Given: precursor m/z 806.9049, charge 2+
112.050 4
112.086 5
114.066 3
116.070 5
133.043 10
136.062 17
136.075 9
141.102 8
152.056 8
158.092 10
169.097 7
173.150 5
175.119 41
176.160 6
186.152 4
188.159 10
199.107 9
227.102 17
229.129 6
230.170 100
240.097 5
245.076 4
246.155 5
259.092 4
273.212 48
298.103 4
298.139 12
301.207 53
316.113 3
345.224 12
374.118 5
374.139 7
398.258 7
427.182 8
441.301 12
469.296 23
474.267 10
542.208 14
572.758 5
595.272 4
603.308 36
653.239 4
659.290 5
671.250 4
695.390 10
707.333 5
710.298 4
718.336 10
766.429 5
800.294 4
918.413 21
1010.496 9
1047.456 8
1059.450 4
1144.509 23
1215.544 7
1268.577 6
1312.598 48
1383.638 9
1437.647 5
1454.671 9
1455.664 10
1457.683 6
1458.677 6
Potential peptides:
1. (+229.16)-APAPEAEDEEVAR | 0.99
Modifications: a TMT 6/10/11-plex tag on the N-terminus; Molecular formula: C65[13C]4H110N17[15N]O26; Monoisotopic mass: 1611.7943 Da; Error: +0.6 ppm; Matched intensity: 79%
Peak annotations:
112.050 4 ?
112.086 5 R-NH3 immonium
114.066 3 ?
116.070 5 ?
133.043 10 ?
136.062 17 ?
136.075 9 ?
141.102 8 int(PA-CO)
152.056 8 ?
158.092 10 y1-NH3+
169.097 7 int(PA)
173.150 5 ?
175.119 41 y1+
176.160 6 ?
186.152 4 ?
188.159 10 ?
199.107 9 int(PE-CO)
227.102 17 int(PE)
229.129 6 y2-NH3+
230.170 100 cleaved tag
240.097 5 ?
245.076 4 int(ED)
246.155 5 y2+
259.092 4 int(EE)
273.212 48 a1+
298.103 4 int(AED-H2O)
298.139 12 int(APE)
301.207 53 b1+
316.113 3 int(AED)
345.224 12 y3+
374.118 5 int(EDE)
374.139 7 ?
398.258 7 b2+
427.182 8 int(PEAE)
441.301 12 a3+
469.296 23 b3+
474.267 10 y4+
542.208 14 int(PEAED)
572.758 5 y10++
595.272 4 int(PAPEAE)
603.308 36 y5+
653.239 4 ?
659.290 5 ?
671.250 4 int(PEAEDE)
695.390 10 b5+
707.333 5 ?
710.298 4 ?
718.336 10 y6+
766.429 5 b6+
800.294 4 ?
918.413 21 y8+
1010.496 9 b8+
1047.456 8 y9+
1059.450 4 ?
1144.509 23 y10+
1215.544 7 y11+
1268.577 6 b10+
1312.598 48 y12+
1383.638 9 ?
1437.647 5 ?
1454.671 9 ?
1455.664 10 ?
1457.683 6 ?
1458.677 6 ?

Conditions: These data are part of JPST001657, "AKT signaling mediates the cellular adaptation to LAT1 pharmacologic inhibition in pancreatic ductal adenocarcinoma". This one is from Homo sapiens. Conditions of this sample: strain: MIA PaCa-2; material: cells. Protease: trypsin. What were the spectra measured on? Q Exactive.